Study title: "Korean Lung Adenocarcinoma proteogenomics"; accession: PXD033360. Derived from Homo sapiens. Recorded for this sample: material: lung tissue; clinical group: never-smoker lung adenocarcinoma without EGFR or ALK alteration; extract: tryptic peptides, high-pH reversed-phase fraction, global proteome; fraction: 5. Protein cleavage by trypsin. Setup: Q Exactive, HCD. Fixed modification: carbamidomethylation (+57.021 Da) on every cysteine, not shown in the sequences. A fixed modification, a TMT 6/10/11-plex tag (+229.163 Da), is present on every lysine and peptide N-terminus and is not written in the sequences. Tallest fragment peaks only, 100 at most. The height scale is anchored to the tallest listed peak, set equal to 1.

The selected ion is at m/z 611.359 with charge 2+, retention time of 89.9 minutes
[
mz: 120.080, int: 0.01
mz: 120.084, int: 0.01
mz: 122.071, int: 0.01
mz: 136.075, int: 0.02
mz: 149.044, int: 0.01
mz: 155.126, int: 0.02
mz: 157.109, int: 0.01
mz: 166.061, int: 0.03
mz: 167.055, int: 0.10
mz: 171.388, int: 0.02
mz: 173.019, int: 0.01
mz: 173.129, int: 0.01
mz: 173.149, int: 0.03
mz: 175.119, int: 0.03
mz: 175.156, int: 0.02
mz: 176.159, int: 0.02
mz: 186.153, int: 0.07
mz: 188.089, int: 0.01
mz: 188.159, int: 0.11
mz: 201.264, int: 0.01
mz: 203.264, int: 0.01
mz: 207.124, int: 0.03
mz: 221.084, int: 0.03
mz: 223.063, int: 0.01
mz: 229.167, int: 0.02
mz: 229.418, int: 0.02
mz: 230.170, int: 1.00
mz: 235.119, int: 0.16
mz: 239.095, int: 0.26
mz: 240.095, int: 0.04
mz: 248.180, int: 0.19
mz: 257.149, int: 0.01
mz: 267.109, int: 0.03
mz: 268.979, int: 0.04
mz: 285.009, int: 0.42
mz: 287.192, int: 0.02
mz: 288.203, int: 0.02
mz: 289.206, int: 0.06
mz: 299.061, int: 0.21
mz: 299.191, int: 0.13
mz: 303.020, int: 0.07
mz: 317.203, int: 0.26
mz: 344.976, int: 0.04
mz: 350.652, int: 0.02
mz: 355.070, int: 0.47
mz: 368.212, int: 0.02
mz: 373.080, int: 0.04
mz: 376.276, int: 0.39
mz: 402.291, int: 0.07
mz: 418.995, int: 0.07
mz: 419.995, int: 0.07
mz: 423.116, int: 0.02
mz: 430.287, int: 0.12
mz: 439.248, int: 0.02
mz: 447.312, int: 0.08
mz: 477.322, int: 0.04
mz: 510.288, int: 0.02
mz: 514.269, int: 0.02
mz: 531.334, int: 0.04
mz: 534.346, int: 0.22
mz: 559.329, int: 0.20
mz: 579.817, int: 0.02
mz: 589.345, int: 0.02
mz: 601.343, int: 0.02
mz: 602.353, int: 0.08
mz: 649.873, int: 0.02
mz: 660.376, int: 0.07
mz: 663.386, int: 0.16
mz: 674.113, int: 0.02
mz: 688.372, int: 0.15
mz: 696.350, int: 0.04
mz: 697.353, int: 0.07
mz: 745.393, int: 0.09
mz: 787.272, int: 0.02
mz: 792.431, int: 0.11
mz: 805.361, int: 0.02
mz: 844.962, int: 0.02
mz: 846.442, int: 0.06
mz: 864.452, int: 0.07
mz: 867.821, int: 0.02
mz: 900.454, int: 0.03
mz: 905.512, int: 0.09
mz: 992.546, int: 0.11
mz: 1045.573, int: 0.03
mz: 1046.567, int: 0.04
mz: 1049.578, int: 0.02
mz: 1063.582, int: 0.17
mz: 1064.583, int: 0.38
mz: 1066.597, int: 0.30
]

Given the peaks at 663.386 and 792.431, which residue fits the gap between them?
The separation is 129.045, consistent with glutamate (E) at residue mass 129.043.

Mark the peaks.
y1 +K 376.276 | y2 +T 477.322 | y3 +G 534.346 | y4 +E 663.386 | y5 +E 792.431 | y6 +L 905.512 | b1 +S 317.203 | b2 +L 430.287 | b3 +E 559.329 | b4 +E 688.372 | b5 +G 745.393 | b6 +T 846.442 | a1 289.206 | a2 402.291 | a3 531.334 | a4 660.376 | prec-H2O++ 602.353 | cleaved tag 230.170

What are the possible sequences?
SLEEGTK
ID confidence: high

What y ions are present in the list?
y1, y2, y3, y4, y5 and y6.

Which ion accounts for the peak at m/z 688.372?
That peak, m/z 688.372, is b4: the first 4 residues (SLEE), charge 1+.